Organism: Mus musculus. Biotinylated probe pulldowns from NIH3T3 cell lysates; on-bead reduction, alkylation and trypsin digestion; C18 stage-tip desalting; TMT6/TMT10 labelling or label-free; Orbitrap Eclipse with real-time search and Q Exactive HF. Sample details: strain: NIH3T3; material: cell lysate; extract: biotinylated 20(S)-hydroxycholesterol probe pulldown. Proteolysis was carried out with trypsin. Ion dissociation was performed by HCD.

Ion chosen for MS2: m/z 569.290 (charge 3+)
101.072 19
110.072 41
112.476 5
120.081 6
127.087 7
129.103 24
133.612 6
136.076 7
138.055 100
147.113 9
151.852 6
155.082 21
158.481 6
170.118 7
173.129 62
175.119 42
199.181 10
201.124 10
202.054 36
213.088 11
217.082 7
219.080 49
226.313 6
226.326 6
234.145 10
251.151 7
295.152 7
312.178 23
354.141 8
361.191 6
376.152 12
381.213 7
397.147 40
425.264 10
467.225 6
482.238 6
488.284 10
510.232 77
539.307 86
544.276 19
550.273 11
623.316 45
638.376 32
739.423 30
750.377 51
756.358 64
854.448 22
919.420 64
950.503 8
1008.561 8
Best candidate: [Carbamyl]-SEHLIQTDTVNLHR
Probability: 85%
Other candidates: something unlisted (prob. 15%)
Modified residues: carbamylation on the N-terminus
Cleavages seen: 10 of 13
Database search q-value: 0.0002
Source protein: Ras-related protein Rab-9A (Rab9a, Q9R0M6)
Position in protein: 179-192
Residues the ladder does not order: S1-H3, Q6-T7
Ions assigned:
  101.072 immonium Q
  110.072 immonium H
  175.119 y1
  295.152 y2-NH3
  312.178 y2
  397.147 b3
  425.264 y3
  482.238 a4
  510.232 b4
  539.307 y4
  623.316 b5
  638.376 y5
  739.423 y6
  854.448 y7